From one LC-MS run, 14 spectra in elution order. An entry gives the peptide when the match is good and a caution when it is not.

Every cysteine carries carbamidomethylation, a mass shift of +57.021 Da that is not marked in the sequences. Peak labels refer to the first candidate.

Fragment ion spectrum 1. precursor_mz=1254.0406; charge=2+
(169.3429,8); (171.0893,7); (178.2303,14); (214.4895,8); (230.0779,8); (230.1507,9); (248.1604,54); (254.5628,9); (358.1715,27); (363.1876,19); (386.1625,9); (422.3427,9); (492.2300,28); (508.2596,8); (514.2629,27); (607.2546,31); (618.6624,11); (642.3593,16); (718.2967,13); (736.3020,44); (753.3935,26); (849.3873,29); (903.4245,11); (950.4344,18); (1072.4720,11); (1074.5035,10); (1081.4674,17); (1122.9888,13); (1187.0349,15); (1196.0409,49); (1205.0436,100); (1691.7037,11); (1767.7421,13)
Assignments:
248.16 y2+ +TK
363.19 y3+ +D
492.23 y4+ +E
607.25 y5+ +D
736.30 y6+ +E
849.39 y7+ +I
950.43 y8+ +T
358.17 b3+ +KND
514.26 b5+ +GV
642.36 b6+ +K
1074.50 b10+
230.15 y2-H2O+
718.30 y6-H2O+
1767.74 y16-H3PO4+
753.39 b7-H2O+
1081.47 b20-H3PO4++
1205.04 prec-H3PO4++
230.08 int. ND
Candidates, best first:
#1 KNDGVKESSES[Phospho]TNTTIEDEDTK: low, 45%
#2 KNDGVKESSEST[Phospho]NTTIEDEDTK: very low, 30%
#3 KNDGVKESSESTNT[Phospho]TIEDEDTK: very low, 15%

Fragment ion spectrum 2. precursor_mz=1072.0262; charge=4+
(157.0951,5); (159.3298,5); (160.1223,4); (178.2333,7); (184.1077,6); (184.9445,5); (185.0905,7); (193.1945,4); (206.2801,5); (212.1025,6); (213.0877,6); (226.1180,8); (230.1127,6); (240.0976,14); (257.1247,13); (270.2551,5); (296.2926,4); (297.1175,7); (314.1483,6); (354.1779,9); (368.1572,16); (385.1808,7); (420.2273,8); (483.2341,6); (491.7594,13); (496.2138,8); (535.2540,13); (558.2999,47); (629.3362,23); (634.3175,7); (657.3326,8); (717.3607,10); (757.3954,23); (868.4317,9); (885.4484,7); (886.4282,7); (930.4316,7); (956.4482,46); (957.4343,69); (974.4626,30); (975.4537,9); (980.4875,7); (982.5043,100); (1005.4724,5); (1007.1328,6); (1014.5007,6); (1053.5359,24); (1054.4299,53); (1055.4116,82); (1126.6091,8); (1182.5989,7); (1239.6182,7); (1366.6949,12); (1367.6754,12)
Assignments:
558.30 y5+
629.34 y6+ +A
757.40 y7+ +Q
885.45 y8+ +Q
982.50 y9+ +P
491.76 y9++
1053.54 y10+ +A
1366.69 y13+ +GQQ
230.11 b2+ +QT
886.43 b9+
1014.50 b10+ +Q
1239.62 b12+ +PQ
483.23 y9-NH3++
212.10 b2-H2O+
213.09 b2-NH3+
868.43 b9-H2O+
314.15 int. QQG
354.18 int. QPQ
385.18 int. QQQ
Candidates, best first:
#1 QTPSGTASRQPQTQQQQQQQQQQQGLGQQAPQQAPSQAR: high, 90%
PTMs: none

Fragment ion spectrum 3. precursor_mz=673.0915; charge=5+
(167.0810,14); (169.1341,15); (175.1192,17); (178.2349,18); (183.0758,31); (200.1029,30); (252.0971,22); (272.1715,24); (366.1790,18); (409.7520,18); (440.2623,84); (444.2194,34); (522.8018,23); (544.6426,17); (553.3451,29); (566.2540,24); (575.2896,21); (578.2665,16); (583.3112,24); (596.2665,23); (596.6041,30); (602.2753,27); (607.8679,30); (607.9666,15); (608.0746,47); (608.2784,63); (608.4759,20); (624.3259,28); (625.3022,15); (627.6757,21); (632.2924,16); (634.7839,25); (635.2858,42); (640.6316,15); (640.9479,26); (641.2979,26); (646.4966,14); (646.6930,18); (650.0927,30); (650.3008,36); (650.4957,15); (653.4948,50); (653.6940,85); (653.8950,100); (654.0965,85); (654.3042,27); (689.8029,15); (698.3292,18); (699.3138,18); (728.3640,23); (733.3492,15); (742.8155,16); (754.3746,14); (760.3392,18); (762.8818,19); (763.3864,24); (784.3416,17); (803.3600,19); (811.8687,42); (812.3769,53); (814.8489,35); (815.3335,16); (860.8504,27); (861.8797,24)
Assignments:
175.12 y1+ +R
272.17 y2+ +P
444.22 y8++
566.25 y10++ +ED
634.78 y11++ +H
742.82 y13++ +SE
814.85 y15++ +GS
366.18 b3+ +LDH
200.10 y4-NH3++
653.49 prec-H3PO4^5
653.69 prec-H3PO4^5 13C
653.90 prec-H3PO4^5 13C2
654.10 prec-H3PO4^5 13C3
Candidates, best first:
#1 LDHELS[Phospho]LDRESEAGTGSSEHEDGEREGSPR: low, 55%
#2 LDHELSLDRES[Phospho]EAGTGSSEHEDGEREGSPR: very low, 20%
#3 LDHELSLDRESEAGT[Phospho]GSSEHEDGEREGSPR: very low, 10%

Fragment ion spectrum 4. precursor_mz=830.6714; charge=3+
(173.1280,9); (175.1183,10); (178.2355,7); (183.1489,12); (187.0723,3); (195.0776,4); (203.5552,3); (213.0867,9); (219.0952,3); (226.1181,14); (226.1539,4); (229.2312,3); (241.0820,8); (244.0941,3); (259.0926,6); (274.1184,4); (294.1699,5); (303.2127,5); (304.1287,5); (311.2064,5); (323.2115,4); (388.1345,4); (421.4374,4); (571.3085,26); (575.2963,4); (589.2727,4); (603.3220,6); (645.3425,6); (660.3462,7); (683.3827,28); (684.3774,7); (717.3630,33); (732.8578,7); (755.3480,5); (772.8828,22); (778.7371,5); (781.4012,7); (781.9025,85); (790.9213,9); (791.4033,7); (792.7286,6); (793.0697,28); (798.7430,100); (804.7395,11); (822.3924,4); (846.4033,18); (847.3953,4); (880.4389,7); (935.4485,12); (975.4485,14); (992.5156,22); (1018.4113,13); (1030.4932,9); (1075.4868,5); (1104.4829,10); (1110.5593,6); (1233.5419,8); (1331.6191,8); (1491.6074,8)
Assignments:
303.21 y2+ +RK
603.32 y6+
660.35 y7+ +G
717.36 y8+ +G
846.40 y9+ +E
975.45 y10+ +E
1104.48 y11+ +E
1233.54 y12+ +E
1491.61 y14+ +EE
226.12 b3+ +AGP
Candidates, best first:
#1 AGPLGGS[Phospho]SYEEEEEEEGGGGGERK: low, 45%
#2 AGPLGGSS[Phospho]YEEEEEEEGGGGGERK: very low, 30%
#3 AGPLGGSSY[Phospho]EEEEEEEGGGGGERK: very low, 15%

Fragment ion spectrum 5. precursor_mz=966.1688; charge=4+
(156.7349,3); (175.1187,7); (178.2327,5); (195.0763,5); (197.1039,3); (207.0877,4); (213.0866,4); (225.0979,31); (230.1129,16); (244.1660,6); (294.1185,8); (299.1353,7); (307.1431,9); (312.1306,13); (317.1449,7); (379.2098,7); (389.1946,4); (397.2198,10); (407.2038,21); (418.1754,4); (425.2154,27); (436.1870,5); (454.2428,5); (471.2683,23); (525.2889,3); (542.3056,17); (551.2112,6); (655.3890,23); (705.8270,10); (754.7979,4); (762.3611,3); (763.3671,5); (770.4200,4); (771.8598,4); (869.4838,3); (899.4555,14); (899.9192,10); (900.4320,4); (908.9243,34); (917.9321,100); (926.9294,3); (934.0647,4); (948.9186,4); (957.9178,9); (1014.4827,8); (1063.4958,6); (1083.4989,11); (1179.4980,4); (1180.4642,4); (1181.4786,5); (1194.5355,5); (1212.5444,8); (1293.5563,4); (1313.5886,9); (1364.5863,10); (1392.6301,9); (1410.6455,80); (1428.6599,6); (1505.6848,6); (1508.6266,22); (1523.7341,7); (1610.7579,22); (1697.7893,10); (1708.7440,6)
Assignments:
307.14 y2+ +CK
436.19 y3+ +E
551.21 y4+ +D
763.37 y6+ +VI
1063.50 y9+ +NSV
1505.68 y13+
1212.54 y21++
230.11 b2+ +TQ
317.14 b3+ +S
418.18 y3-H2O+
213.09 b2-NH3+
299.14 b3-H2O+
Candidates, best first:
#1 TQSIY[Phospho]DDKNHRESNSNQCVYAAHNSVVIDECK: very low, 30%
#2 TQSIYDDKNHRESNS[Phospho]NQCVYAAHNSVVIDECK: very low, 25%
#3 TQSIYDDKNHRES[Phospho]NSNQCVYAAHNSVVIDECK: very low, 20%
#4 TQSIYDDKNHRESNSNQCVY[Phospho]AAHNSVVIDECK: very low, 5%

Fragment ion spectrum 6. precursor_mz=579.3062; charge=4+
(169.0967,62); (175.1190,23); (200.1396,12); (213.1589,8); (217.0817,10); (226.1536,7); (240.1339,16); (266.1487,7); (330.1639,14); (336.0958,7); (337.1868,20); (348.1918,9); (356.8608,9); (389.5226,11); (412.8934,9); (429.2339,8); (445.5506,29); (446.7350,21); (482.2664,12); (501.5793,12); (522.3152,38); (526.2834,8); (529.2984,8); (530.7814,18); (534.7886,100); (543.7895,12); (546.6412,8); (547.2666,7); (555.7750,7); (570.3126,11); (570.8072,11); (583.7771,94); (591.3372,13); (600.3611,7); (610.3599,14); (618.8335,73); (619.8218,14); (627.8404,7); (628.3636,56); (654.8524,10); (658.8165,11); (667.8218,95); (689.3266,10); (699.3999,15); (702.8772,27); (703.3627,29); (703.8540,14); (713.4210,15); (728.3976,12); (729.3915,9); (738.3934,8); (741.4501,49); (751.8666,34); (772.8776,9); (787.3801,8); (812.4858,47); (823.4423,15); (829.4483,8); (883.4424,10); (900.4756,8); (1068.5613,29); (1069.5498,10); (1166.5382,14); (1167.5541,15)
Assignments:
175.12 y1+ +R
522.32 y4+ +PLH
1166.54 y10+
583.78 y10++
389.52 y10+++
667.82 y12++ +PA
445.55 y12+++
751.87 y14++ +PA
501.58 y14+++
787.38 y15++ +A
200.14 b2+ +AK
529.30 b5+ +SEL
628.36 b6+ +V
741.45 b7+ +L
812.49 b8+ +A
591.34 y5-H3PO4+
728.40 y6-H3PO4+
829.45 y7-H3PO4+
900.48 y8-H3PO4+
1068.56 y10-H3PO4+
534.79 y10-H3PO4++
570.31 y11-H3PO4++
618.83 y12-H3PO4++
658.82 y12-H2O++
702.88 y14-H3PO4++
738.39 y15-H3PO4++
610.36 b6-H2O+
169.10 int. AP
213.16 int. LV
217.08 int. SE
240.13 int. APA
266.15 int. PAP
330.16 int. SEL
337.19 int. APAP
429.23 int. SELV
Candidates, best first:
#1 AKSELVLAPAPAPAATHS[Phospho]PLHR: very high, 98%
PTMs: phosphorylation on S18

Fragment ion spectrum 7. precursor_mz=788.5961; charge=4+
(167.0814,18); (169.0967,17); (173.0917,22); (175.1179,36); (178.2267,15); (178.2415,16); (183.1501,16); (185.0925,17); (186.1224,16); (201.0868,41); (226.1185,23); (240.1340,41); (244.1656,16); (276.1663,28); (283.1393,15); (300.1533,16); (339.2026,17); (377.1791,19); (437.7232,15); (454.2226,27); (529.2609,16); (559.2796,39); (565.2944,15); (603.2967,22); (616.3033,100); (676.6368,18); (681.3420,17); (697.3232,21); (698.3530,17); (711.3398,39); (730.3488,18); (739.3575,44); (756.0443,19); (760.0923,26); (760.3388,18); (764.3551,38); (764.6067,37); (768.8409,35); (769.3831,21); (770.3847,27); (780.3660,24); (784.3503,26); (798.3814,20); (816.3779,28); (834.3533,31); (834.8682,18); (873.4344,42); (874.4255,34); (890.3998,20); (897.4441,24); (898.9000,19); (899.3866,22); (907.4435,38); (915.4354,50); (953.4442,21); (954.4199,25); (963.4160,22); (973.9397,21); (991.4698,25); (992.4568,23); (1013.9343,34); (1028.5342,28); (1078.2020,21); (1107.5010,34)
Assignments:
175.12 y1+ +R
276.17 y2+ +T
559.28 y5+ +PGE
616.30 y6+ +G
377.18 y7++ +H
907.44 y9+ +PG
454.22 y9++
201.09 b2+ +AE
300.15 b3+ +V
816.38 b8+
915.44 b9+ +V
1028.53 b10+ +I
565.29 b11++ +T
973.94 b18++
890.40 y9-NH3+
1107.50 y11-H3PO4+
711.34 b7-H2O+
897.44 b9-H2O+
173.09 a2+
784.35 prec-NH3++++
Candidates, best first:
#1 AEVGKDESVITEEMNGKEMS[Phospho]PGHGPGETR: high, 90%
PTMs: phosphorylation on S20

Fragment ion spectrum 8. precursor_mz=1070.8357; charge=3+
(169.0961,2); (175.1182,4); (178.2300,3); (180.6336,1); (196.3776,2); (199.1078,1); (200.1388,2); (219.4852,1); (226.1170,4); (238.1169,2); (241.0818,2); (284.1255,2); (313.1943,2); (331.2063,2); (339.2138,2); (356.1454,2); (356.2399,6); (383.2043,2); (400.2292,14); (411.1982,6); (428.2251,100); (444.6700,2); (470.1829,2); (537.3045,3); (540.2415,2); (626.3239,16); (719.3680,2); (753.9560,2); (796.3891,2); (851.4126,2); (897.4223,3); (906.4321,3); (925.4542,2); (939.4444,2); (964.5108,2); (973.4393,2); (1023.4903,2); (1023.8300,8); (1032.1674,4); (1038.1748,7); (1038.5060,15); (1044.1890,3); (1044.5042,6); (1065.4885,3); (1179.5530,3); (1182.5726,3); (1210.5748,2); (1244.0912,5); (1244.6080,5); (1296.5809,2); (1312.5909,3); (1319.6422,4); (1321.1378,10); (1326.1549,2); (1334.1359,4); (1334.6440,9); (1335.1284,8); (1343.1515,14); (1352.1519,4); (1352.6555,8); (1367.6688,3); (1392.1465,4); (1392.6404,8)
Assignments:
175.12 y1+ +R
400.23 y3+ +PQ
626.32 y5+ +PE
1392.15 y24++
313.19 b3+ +RVG
428.23 b4+ +D
964.51 b9+
1319.64 b12+ +PEE
383.20 y3-NH3+
796.39 y7-H3PO4+
897.42 y16-H3PO4++
1343.15 y24-H3PO4++
411.20 b4-NH3+
1244.09 b23-H3PO4++
1038.17 prec-H3PO4+++
226.12 int. PQ
356.15 int. PEE
537.30 int. PPQTL
1038.51 prec-H3PO4+++ 13C
1392.64 y24++ 13C
Candidates, best first:
#1 RVGDPPQTLPEEPMEVQGAERTS[Phospho]PEPQR: high, 85%
#2 RVGDPPQTLPEEPMEVQGAERT[Phospho]SPEPQR: very low, 5%
PTMs: phosphorylation on S23

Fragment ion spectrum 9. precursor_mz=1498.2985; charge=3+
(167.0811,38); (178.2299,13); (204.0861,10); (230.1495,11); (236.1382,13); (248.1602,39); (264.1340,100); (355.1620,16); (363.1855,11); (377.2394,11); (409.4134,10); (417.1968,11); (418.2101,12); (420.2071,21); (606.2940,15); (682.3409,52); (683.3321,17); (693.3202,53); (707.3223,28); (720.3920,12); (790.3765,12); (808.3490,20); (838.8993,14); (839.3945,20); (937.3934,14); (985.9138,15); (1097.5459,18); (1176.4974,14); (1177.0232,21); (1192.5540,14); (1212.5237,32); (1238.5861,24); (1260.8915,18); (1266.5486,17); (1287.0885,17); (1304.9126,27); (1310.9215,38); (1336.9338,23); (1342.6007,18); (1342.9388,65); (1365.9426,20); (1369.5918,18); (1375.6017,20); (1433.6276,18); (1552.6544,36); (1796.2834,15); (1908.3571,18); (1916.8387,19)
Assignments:
248.16 y2+ +TK
363.19 y3+ +D
420.21 y4+ +G
606.29 y5+ +W
693.32 y6+ +S
808.35 y7+ +D
937.39 y8+ +E
1212.52 y10+ +FQ
1552.65 y13+ +PQD
1796.28 y31++
1916.84 y34++ +SGP
230.15 y2-H2O+
707.32 b8-H3PO4+
355.16 int. EPQ
Candidates, best first:
#1 MAS[Phospho]PPPSGPPSAAHTPFHQS[Phospho]PVEEKSEPQDFQEDSWGDTK: very low, 35%
#2 MAS[Phospho]PPPSGPPSAAHT[Phospho]PFHQSPVEEKSEPQDFQEDSWGDTK: very low, 20%
#3 MAS[Phospho]PPPSGPPSAAHTPFHQSPVEEKS[Phospho]EPQDFQEDSWGDTK: very low, 15%
#4 MASPPPS[Phospho]GPPSAAHTPFHQS[Phospho]PVEEKSEPQDFQEDSWGDTK: very low, 5%

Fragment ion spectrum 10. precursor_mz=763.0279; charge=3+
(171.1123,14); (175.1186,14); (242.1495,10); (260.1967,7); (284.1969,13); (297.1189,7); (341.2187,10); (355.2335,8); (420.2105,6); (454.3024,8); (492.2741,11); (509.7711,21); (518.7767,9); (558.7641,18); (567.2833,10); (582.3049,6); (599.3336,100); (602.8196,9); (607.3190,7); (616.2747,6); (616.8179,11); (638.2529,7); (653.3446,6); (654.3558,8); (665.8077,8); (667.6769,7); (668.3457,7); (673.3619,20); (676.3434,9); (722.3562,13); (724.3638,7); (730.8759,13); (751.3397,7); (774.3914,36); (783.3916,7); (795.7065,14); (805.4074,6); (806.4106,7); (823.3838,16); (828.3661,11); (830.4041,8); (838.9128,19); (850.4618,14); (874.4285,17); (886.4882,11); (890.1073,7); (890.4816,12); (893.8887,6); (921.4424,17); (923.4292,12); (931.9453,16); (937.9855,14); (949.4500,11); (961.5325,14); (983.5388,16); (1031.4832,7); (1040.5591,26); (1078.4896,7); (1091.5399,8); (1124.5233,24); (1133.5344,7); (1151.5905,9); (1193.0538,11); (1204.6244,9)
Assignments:
260.20 y2+ +IK
886.49 y8+
983.54 y9+ +P
492.27 y9++
1040.56 y10+ +G
653.34 y12++ +HQ
937.99 y17++
1151.59 y11-NH3+
Candidates, best first:
#1 GSTS[Phospho]PDLLMHQGPPDTAEIIK: moderate, 70%
#2 GS[Phospho]TSPDLLMHQGPPDTAEIIK: very low, 10%
#3 GST[Phospho]SPDLLMHQGPPDTAEIIK: very low, 5%

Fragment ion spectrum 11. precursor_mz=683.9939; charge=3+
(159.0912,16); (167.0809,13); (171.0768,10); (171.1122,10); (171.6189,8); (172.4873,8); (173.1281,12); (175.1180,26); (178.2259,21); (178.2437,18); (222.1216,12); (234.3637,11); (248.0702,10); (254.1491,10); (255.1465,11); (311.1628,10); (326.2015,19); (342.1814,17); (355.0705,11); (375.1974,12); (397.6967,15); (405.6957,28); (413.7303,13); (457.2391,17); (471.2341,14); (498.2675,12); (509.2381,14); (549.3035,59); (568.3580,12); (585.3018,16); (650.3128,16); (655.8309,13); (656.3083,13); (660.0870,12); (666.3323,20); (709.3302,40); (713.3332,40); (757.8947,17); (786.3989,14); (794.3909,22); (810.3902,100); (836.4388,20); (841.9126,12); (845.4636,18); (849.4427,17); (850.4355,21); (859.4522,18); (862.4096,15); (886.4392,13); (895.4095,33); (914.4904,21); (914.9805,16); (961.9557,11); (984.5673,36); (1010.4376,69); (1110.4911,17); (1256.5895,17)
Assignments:
549.30 y5+
709.33 y6+ +C
895.41 y7+ +W
1010.44 y8+ +D
1256.59 y10+ +FV
666.33 b5+
794.39 b6+ +Q
397.70 b6++
471.23 b7++ +F
862.41 y14-NH3++
568.36 b5-H3PO4+
159.09 immonium W
Candidates, best first:
#1 T[Phospho]KRSIQFVDWCPTGFK: low, 55%
#2 TKRS[Phospho]IQFVDWCPTGFK: very low, 30%

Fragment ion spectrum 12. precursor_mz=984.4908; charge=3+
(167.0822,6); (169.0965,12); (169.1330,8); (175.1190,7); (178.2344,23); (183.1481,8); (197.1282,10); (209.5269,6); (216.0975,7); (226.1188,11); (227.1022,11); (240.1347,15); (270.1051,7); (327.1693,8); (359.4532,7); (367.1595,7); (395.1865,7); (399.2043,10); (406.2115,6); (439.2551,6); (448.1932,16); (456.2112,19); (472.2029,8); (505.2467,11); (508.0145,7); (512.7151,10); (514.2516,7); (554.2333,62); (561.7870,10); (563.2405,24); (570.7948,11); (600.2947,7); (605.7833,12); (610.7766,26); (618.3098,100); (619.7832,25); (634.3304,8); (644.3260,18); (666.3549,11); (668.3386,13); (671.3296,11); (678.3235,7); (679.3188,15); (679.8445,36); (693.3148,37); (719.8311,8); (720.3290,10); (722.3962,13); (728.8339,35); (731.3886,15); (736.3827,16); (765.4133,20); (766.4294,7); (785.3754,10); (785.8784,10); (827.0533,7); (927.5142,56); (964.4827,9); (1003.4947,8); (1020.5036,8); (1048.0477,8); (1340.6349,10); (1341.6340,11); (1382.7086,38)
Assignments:
618.31 y6+
731.39 y7+ +I
927.51 y9+ +PV
1382.71 y14+
448.19 b8++
512.72 b9++ +E
563.24 b10++ +T
619.78 b11++ +L
693.31 b12++ +F
728.83 b13++ +A
785.38 b14++ +L
600.29 y6-H2O+
634.33 y13-H2O++
439.26 b4-H3PO4+
399.20 b8-H3PO4++
514.25 b10-H3PO4++
554.23 b10-H2O++
570.79 b11-H3PO4++
610.78 b11-H2O++
644.33 b12-H3PO4++
679.84 b13-H3PO4++
719.83 b13-H2O++
736.38 b14-H3PO4++
169.10 int. PA
169.13 int. PV-CO
197.13 int. PV
227.10 int. EP
240.13 int. PAA
327.17 int. PAAS
456.21 int. PAASE
472.20 int. PSSAE
720.33 b13-H2O++ 13C
785.88 b14++ 13C
Candidates, best first:
#1 RRGS[Phospho]GSVDETLFALPAASEPVIPSSAEK: low, 50%
#2 RRGSGS[Phospho]VDETLFALPAASEPVIPSSAEK: low, 40%

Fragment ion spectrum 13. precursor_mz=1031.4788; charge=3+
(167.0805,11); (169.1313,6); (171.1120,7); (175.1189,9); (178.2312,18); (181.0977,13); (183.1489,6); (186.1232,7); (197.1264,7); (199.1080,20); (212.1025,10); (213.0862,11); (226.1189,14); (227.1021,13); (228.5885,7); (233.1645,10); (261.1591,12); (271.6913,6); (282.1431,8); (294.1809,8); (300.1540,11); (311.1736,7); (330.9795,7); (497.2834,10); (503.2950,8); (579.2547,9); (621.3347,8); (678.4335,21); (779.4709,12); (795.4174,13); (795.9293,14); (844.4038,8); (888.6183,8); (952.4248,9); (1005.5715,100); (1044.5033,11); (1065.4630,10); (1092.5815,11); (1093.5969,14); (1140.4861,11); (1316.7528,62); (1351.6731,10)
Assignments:
175.12 y1+ +R
678.43 y6+
779.47 y7+ +T
1005.57 y9+ +PE
503.30 y9++
1316.75 y12+ +PTL
300.15 b3+ +DAI
282.14 b3-H2O+
169.13 int. PV-CO
171.11 int. PT-CO
181.10 int. PT-H2O
197.13 int. PV
199.11 int. PT
227.10 int. PE
294.18 int. PVP
Candidates, best first:
#1 DAIQKQAS[Phospho]EDSNDLT[Phospho]PTLPETPVPLPR: very low, 25%
#2 DAIQKQASEDS[Phospho]NDLT[Phospho]PTLPETPVPLPR: very low, 15%
#3 DAIQKQAS[Phospho]EDS[Phospho]NDLTPTLPETPVPLPR: very low, 15%

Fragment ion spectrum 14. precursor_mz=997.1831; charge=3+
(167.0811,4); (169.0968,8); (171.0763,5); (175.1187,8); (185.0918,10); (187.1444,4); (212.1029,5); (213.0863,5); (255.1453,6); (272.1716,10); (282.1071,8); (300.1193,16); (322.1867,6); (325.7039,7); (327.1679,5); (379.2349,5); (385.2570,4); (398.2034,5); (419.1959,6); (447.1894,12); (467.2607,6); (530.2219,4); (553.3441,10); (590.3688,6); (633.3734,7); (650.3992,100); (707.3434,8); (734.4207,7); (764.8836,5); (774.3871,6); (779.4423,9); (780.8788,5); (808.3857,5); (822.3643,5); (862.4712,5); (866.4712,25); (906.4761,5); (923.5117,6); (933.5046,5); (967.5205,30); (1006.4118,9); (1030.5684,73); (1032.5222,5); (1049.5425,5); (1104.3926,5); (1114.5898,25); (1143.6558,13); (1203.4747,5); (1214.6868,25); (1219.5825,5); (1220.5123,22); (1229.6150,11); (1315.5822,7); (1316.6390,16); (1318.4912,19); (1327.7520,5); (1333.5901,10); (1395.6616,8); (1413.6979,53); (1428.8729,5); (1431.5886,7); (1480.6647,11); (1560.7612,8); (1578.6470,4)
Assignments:
175.12 y1+ +R
322.19 y2+ +F
734.42 y6+
862.47 y7+ +Q
933.50 y8+ +A
467.26 y8++
1030.57 y9+ +P
1143.66 y10+ +L
1214.69 y11+ +A
1327.75 y12+ +I
923.51 b9+
212.10 b2-H2O+
213.09 b2-NH3+
906.48 b9-NH3+
1049.54 b11-H3PO4+
Candidates, best first:
#1 QTVNRGPGLGS[Phospho]TQGQTIALPAQGLIEFR: low, 55%
#2 QTVNRGPGLGSTQGQT[Phospho]IALPAQGLIEFR: very low, 20%
#3 QTVNRGPGLGST[Phospho]QGQTIALPAQGLIEFR: very low, 20%

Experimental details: Sample species: Mus musculus. The protein sample was treated with trypsin for digestion. MS/MS on Orbitrap Fusion Lumos, fragmentation by HCD.